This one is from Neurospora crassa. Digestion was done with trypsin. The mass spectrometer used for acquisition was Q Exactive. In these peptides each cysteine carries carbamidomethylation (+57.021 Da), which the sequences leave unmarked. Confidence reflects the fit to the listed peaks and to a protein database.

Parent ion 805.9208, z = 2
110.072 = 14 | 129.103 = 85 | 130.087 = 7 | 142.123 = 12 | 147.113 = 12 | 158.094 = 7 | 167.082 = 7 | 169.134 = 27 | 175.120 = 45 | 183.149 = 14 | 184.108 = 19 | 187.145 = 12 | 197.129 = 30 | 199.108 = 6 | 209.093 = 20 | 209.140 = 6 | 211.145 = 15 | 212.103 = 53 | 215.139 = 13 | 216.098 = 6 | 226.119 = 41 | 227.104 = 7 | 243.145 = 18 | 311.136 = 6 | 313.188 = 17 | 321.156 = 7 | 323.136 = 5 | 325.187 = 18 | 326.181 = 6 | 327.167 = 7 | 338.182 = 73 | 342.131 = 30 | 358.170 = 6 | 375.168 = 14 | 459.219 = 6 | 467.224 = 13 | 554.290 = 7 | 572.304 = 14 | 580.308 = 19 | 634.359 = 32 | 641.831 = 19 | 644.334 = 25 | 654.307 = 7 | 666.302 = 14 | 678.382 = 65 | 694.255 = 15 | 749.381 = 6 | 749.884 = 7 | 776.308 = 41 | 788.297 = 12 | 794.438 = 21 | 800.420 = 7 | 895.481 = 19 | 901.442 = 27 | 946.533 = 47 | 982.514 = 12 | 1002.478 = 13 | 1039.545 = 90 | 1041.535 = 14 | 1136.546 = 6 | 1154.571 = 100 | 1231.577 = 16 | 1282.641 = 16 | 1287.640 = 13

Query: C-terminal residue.
That is arginine (R).

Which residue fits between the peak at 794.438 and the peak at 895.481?
Spacing 101.043 -> threonine (T), residue mass 101.048.

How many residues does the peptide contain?
The peptide has 14 residues.

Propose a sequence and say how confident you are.
ITNKDGSTTIIEYR 0.99

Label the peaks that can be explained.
{"1154.571": "y10", "1039.545": "y9", "338.182": "y2", "175.120": "y1", "197.129": "b2-H2O", "794.438": "y6", "580.308": "y4", "895.481": "y7", "641.831": "y11 2+", "243.145": "internal-NK", "1282.641": "y11", "572.304": "b5", "215.139": "b2", "467.224": "y3", "187.145": "a2", "982.514": "y8", "749.884": "y13 2+ iso1", "158.094": "y1-NH3", "321.156": "y2-NH3", "554.290": "b5-H2O", "749.381": "y13 2+", "358.170": "internal-NKD", "459.219": "internal-TNKD", "216.098": "internal-TN", "1136.546": "y10-H2O"}

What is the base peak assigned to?
The signal at m/z 1154.571 is annotated y10: the last 10 residues (DGSTTIIEYR), charge 1+.

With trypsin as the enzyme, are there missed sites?
It contains 1, located after K4.

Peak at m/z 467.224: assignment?
m/z: 467.224 | Ion: y3 | Description: the last 3 residues (EYR), charge 1+

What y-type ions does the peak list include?
y1, y2, y3, y4, y6, y7, y8, y9, y10, y11 and y13.